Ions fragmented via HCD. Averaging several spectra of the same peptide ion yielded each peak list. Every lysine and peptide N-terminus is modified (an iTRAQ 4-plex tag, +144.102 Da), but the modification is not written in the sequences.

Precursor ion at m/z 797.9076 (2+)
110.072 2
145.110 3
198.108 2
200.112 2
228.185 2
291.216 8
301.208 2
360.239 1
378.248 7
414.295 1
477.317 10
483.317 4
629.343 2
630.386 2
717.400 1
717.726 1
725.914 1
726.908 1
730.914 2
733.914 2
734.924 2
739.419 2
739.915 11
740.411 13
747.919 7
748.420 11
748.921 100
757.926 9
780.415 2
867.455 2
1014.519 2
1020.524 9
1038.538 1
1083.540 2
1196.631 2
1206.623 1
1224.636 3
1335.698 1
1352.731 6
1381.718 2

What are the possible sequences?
{"RIS(+79.97)FSTSDVSK": 0.99}

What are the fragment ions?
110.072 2 unknown
145.110 3 intact tag
198.108 2 unknown
200.112 2 unknown
228.185 2 unknown
291.216 8 y(1)
301.208 2 b(1)
360.239 1 y(2)-H2O
378.248 7 y(2)
414.295 1 b(2)
477.317 10 y(3)
483.317 4 b(3)-H3PO4
629.343 2 unknown
630.386 2 b(4)-H3PO4
717.400 1 unknown
717.726 1 unknown
725.914 1 unknown
726.908 1 unknown
730.914 2 unknown
733.914 2 unknown
734.924 2 unknown
739.419 2 unknown
739.915 11 unknown
740.411 13 unknown
747.919 7 unknown
748.420 11 unknown
748.921 100 prec-H3PO4^2
757.926 9 unknown
780.415 2 y(6)
867.455 2 y(7)
1014.519 2 y(8)
1020.524 9 b(8)-H3PO4
1038.538 1 unknown
1083.540 2 y(9)-H3PO4
1196.631 2 y(10)-H3PO4
1206.623 1 b(10)-H3PO4
1224.636 3 unknown
1335.698 1 unknown
1352.731 6 unknown
1381.718 2 unknown

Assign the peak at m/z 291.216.
The identity of the m/z 291.216 peak is y(1): the last residue (K), charge 1+.

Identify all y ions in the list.
y1, y2, y3, y6, y7 and y8.